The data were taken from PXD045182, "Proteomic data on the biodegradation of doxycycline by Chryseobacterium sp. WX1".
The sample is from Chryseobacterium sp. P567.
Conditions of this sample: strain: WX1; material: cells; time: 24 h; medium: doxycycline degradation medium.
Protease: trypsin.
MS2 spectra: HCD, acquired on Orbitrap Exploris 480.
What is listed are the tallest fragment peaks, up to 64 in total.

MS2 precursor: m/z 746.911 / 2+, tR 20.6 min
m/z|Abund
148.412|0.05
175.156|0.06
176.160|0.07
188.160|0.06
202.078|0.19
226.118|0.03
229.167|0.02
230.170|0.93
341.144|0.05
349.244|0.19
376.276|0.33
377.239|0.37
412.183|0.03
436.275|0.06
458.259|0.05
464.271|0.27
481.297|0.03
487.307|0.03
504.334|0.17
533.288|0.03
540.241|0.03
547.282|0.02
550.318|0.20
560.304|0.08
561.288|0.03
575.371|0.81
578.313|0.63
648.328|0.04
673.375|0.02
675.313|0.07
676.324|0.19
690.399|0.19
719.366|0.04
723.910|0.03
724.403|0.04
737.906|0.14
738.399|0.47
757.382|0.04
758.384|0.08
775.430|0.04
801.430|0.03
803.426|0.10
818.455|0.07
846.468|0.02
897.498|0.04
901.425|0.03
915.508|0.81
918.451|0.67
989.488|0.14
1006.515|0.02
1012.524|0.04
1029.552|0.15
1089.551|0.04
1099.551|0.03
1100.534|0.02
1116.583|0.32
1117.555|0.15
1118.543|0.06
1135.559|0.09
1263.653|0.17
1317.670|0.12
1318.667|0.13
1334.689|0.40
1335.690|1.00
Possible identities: {"(tmt)-FSNPQDAQK(tmt)": "high, 99%"}
Modifications: a TMT 6/10/11-plex tag on the N-terminus and a TMT 6/10/11-plex tag on K9
From protein: DUF4872 domain-containing protein (EU348_12835, A0A411DNZ3)
Neutral mass: 1491.807 Da
Stretches of unproven order: none
Annotation: int(PQ) (226.118), tag ion (230.170), int(PQD) (341.144), a1 (349.244), y1 (376.276), b1 (377.239), int(PQDA) (412.183), a2 (436.275), y6++ (458.259), b2 (464.271), y2-NH3 (487.307), y2 (504.334), int(PQDAQ) (540.241), a3 (550.318), b3-H2O (560.304), b3-NH3 (561.288), y3 (575.371), b3 (578.313), y4-NH3 (673.375), y4 (690.399), prec-H2O++ (737.906), prec-NH3++ (738.399), a5 (775.430), y5-NH3 (801.430), b5 (803.426), y5 (818.455), y6-H2O (897.498), b6-NH3 (901.425), y6 (915.508), b6 (918.451), b7 (989.488), y7-NH3 (1012.524), y7 (1029.552), a8 (1089.551), y8 (1116.583), b8 (1117.555)